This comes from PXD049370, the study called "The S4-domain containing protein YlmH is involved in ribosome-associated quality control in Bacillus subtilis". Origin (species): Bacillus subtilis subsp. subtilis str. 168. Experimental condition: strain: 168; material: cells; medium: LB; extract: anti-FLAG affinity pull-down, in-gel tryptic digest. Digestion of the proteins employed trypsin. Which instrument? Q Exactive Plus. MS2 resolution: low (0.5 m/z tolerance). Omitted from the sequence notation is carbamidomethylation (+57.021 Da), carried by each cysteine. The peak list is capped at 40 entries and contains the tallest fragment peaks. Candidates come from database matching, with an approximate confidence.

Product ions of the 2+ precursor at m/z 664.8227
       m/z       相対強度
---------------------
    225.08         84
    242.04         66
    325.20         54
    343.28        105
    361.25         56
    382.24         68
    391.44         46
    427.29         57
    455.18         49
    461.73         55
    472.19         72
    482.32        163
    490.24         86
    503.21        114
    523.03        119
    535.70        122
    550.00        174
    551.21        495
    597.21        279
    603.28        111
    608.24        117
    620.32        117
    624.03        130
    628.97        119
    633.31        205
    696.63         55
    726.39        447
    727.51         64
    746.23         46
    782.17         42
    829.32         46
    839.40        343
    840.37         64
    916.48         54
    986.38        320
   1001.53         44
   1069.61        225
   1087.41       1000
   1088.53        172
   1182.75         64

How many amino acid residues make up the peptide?
Number of residues: 11.

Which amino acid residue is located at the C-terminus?
That is lysine (K).

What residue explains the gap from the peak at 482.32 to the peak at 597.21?
The observed gap, 114.89, agrees with the residue mass of aspartate (D), 115.03.

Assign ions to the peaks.
482.32 = y4, 597.21 = y5, 726.39 = y6, 839.40 = y7, 986.38 = y8, 1087.41 = y9, 608.24 = y10²⁺, 242.04 = b2, 343.28 = b3, 490.24 = b4, 603.28 = b5, 1182.75 = b10, 225.08 = b2-NH3, 325.20 = b3-H2O, 472.19 = b4-H2O, 829.32 = b7-H2O, 916.48 = b8-H2O, 727.51 = y6+i, 840.37 = y7+i, 1088.53 = y9+i

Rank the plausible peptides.
IQTFLEDSM(ox)TK (very strong, 99%)

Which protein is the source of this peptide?
Penicillin-binding protein 2B (pbpB, Q07868), residues 245 to 255 (not unique: other genes encoding it, 1).

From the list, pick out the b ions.
b2, b3, b4, b5 and b10.

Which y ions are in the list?
y4, y5, y6, y7, y8, y9 and y10.

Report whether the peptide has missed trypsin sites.
Missed cleavages: none.